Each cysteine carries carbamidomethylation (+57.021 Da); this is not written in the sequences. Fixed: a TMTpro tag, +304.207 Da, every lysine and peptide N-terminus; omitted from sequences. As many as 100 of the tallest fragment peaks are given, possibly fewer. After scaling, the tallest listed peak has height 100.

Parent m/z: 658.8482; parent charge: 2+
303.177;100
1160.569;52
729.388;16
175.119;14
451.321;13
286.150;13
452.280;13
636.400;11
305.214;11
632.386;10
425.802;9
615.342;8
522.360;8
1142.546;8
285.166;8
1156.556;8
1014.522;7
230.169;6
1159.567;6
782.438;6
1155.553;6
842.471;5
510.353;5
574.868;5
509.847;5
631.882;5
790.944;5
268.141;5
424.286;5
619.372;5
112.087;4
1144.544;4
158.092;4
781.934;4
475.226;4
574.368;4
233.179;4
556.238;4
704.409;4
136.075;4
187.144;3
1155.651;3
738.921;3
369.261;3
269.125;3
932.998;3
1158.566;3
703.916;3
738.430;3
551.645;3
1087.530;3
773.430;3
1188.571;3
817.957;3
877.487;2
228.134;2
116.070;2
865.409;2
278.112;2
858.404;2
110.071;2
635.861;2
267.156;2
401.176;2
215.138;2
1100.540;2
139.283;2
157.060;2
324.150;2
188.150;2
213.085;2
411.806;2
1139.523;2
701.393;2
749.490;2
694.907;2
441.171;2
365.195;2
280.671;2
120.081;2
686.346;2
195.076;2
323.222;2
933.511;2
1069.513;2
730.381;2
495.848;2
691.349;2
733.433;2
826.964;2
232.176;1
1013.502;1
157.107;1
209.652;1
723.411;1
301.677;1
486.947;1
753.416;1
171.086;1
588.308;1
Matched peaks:
y1 +R: 175.12
y2 +Q: 303.18
y4 +GD: 475.23
y5 +I: 588.31
y7 +YN: 865.41
b1 +F: 452.28
b2 +Y: 615.34
b3 +N: 729.39
b4 +I: 842.47
b6 +GD: 1014.52
y1-H2O: 157.11
y1-NH3: 158.09
y2-H2O: 285.17
y2-NH3: 286.15
y3-NH3: 401.18
a1: 424.29
a3: 701.39
imm. R-NH3: 112.09
imm. F: 120.08
imm. Y: 136.08
intact tag: 305.21
Candidate: FYNIGDQR, probability 0.99
Formula: C53[13C]7H90N14[15N]2O17
Error: -2.0 ppm
Bond coverage: 6 of 7
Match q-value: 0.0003
Protein: Target of Nesh-SH3 (ABI3BP, Q7Z7G0)
Stretches of unproven order: G5-D6

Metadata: Species of origin: Homo sapiens. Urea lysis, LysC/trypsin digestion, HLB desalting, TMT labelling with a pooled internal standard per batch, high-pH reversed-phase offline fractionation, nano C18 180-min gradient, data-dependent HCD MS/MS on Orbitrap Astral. Recorded for this sample: run type: fraction series; material: spinal cord tissue; extract: high-pH reversed-phase peptide fraction; fraction: 87. Digestion of the proteins employed trypsin. Run on Orbitrap Astral, fragmented with HCD.